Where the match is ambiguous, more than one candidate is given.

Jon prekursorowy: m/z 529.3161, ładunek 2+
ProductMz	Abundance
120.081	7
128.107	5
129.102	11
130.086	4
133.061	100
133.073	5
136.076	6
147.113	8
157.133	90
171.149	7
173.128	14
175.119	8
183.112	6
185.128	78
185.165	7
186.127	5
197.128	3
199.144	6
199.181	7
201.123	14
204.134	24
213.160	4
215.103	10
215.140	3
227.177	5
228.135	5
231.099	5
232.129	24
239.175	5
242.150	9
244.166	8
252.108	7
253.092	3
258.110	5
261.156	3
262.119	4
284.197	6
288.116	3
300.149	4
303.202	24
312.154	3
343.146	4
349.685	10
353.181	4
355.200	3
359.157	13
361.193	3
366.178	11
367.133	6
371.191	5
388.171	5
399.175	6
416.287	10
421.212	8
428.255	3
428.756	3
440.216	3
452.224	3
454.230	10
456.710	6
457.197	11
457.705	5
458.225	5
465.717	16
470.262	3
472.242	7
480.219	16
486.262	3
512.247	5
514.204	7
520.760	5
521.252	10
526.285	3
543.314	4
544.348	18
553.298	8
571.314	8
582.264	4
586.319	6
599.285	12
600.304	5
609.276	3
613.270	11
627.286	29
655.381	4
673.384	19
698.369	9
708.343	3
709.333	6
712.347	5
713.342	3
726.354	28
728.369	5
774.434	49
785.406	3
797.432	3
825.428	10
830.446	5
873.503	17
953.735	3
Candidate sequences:
- ALVTEGALVGK [0.99]
Modifications: none | Theoretical neutral mass: 1056.6179 Da | Matched intensity: 40% | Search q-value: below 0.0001 | From protein: Multidrug efflux system (acrA, Q1LHB6) | Precursor neutral mass: 1056.618 Da
Peak annotations: y1 at 147.113, y2 at 204.134, y3 at 303.202, y4 at 416.287, y5(2+) at 244.166, y6 at 544.348, y7 at 673.384, y8 at 774.434, y9 at 873.503, b2 at 185.128, b3 at 284.197, y1-18 at 129.102, y1-17 at 130.086, y7-18 at 655.381, y9-18(2+) at 428.255, b6-18 at 553.298, a2 at 157.133, int GAL at 242.150, int EGA at 258.110, int TEG at 288.116, int TEGA at 359.157, int EGAL at 371.191, y9-18(2+) iso1 at 428.756

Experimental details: The origin of the sample is Cupriavidus metallidurans CH34. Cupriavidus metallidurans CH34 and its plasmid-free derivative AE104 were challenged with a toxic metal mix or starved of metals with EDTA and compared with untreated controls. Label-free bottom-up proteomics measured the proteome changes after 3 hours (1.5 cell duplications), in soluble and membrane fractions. Conditions of this sample: medium: Tris-buffered mineral salt medium with sodium gluconate. The protease used was trypsin. The mass spectrometer used was Orbitrap Exploris 480, with HCD as the fragmentation method.